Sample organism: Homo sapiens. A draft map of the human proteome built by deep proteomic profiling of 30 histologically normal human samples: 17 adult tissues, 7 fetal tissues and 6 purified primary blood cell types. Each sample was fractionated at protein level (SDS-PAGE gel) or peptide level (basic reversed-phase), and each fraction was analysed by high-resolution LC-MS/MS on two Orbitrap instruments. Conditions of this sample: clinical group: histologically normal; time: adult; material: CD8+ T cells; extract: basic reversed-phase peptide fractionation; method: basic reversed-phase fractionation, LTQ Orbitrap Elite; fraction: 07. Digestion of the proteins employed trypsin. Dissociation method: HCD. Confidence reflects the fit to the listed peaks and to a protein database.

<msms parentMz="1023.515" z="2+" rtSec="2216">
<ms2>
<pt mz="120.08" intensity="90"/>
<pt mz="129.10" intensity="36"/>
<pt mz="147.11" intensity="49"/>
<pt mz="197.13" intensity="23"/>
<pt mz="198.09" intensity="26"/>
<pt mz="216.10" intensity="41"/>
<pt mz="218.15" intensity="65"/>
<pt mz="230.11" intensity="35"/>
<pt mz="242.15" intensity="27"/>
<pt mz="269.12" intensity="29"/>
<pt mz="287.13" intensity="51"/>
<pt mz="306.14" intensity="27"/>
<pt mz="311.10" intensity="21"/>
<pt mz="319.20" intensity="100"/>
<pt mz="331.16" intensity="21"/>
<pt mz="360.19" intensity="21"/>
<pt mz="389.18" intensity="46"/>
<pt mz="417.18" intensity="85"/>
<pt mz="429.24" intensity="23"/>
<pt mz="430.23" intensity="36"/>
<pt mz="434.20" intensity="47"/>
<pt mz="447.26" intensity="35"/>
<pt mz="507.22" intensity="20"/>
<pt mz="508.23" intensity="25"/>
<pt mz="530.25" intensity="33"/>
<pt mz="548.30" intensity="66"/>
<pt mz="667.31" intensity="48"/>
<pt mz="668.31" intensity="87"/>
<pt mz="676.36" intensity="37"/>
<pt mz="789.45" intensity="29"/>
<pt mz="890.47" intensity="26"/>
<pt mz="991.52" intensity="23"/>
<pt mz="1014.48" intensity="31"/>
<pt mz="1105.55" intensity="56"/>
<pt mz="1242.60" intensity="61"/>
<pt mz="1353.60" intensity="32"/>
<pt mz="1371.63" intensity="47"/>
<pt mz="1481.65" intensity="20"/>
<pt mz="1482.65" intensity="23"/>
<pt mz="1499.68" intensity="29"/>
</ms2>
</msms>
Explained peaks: 147.11 -> y1 +K, 218.15 -> y2 +A, 319.20 -> y3 +T, 447.26 -> y4 +Q, 548.30 -> y5 +T, 676.36 -> y6 +Q, 789.45 -> y7 +L, 216.10 -> b2 +QS, 287.13 -> b3 +A, 434.20 -> b4 +F, 129.10 -> y1-H2O, 429.24 -> y4-H2O, 430.23 -> y4-NH3, 198.09 -> b2-H2O, 269.12 -> b3-H2O, 417.18 -> b4-NH3, 530.25 -> b5-NH3, 230.11 -> int. QT, 242.15 -> int. LQ, 306.14 -> int. SAF, 331.16 -> int. TQT, 120.08 -> F immonium
Candidate: QSAFLQEHNTTLQTQTAK
How sure: secure
Not ruled out: none found
Modified residues: none
Intensity explained: 61%
Cleavages seen: 10 of 17
Order not fixed by the main ion series: Q1-S2, L5-T11